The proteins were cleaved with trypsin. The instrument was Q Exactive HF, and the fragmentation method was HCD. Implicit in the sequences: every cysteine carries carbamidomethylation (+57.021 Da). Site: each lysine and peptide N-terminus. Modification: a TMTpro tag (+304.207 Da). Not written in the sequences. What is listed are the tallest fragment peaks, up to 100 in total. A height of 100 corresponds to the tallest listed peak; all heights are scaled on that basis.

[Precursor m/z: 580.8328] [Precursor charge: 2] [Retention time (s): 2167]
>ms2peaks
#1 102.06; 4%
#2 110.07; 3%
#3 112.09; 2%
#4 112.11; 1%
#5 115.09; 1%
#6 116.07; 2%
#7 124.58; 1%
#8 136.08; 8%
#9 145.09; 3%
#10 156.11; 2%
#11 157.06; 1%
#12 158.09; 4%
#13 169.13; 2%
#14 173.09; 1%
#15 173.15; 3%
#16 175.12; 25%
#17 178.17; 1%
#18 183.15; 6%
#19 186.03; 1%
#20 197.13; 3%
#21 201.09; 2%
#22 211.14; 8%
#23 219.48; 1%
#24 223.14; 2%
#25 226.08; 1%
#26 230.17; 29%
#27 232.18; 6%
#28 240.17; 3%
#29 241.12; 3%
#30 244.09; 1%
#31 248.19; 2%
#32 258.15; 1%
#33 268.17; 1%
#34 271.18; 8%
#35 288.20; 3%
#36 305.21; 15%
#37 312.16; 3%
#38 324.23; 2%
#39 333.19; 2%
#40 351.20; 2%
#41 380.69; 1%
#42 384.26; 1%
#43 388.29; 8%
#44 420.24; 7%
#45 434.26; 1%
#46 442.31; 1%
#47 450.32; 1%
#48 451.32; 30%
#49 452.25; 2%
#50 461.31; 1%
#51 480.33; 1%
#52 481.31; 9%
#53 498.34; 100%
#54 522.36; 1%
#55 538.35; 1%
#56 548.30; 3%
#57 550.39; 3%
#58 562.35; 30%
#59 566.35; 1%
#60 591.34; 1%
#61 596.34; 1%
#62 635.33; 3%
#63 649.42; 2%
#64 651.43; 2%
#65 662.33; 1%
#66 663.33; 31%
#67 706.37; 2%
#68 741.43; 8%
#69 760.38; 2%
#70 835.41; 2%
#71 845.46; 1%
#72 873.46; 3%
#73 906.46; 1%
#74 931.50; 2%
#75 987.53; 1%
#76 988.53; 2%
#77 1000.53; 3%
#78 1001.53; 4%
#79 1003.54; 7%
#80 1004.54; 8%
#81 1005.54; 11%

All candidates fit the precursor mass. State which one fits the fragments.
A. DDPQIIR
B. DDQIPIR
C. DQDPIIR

C fits best.

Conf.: confident, 99%
Peak assignments: 175.12 is y1 +R, 288.20 is y2 +I, 498.34 is y4 +PI, 741.43 is y6 +QD, 420.24 is b1 +D, 548.30 is b2 +Q, 663.33 is b3 +D, 760.38 is b4 +P, 873.46 is b5 +I, 158.09 is y1-NH3, 271.18 is y2-NH3, 384.26 is y3-NH3, 480.33 is y4-H2O, 481.31 is y4-NH3, 596.34 is y5-NH3, 635.33 is a3, 845.46 is a5, 183.15 is int. PI-CO, 211.14 is int. PI, 244.09 is int. QD, 324.23 is int. PII, 112.09 is imm R-NH3, 305.21 is whole tag